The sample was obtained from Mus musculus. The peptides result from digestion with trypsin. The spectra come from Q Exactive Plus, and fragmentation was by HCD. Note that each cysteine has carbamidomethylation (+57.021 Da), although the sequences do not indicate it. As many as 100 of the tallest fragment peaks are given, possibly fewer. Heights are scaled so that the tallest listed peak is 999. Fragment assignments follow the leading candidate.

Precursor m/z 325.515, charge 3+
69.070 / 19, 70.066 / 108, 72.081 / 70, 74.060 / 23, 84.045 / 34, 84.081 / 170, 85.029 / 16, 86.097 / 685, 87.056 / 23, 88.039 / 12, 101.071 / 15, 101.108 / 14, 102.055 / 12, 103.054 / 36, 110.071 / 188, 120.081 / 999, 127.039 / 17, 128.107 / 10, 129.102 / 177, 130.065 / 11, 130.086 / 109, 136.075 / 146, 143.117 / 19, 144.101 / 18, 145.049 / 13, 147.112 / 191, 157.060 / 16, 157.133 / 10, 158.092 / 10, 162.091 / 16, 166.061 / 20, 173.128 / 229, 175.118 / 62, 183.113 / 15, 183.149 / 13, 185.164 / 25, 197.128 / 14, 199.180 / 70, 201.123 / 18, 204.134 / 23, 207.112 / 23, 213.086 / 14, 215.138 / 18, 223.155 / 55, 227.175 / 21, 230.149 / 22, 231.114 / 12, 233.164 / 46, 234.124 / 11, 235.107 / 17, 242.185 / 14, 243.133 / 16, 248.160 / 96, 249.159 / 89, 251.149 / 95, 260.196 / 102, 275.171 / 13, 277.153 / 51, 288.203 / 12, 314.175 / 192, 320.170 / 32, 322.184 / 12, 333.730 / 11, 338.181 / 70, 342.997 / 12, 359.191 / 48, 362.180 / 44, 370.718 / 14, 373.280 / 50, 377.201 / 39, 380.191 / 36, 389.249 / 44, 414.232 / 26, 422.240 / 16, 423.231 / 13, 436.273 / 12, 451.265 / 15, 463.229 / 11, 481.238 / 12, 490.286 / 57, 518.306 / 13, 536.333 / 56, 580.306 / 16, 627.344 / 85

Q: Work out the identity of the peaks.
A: y1^2 74.060, immonium E-18 84.045, immonium K-17 84.081, immonium L/I 86.097, immonium K 101.108, immonium E 102.055, immonium H 110.071, immonium F 120.081, y1-18 129.102, y1-17 130.086, y1 147.112, int SI-28 173.128, int SI-18 183.113, int SI 201.123, a2 207.112, int IE-28 215.138, int IH-28 223.155, y2-18 230.149, b4-18^2 234.124, b2 235.107, int IE 243.133, y2 248.160, int IH 251.149, y5^2 314.175, int SIH-18 320.170, int SIH 338.181, y3-18 359.191, int HIE-18 362.180, y6^2 370.718, y3 377.201, int HIE 380.191, y7^2 414.232, int SIHI 451.265, int HIET 481.238, y4 490.286, y5 627.344

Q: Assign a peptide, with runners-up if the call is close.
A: FSIHIETK
Conf.: 99%

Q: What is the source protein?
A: Cytoplasmic phosphatidylinositol transfer protein 1 (Pitpnc1, Q8K4R4), residues 105 to 112.

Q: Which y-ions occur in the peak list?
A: y1, y2, y3, y4, y5, y6 and y7.

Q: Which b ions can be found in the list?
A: b2.

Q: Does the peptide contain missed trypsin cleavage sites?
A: Count: 0.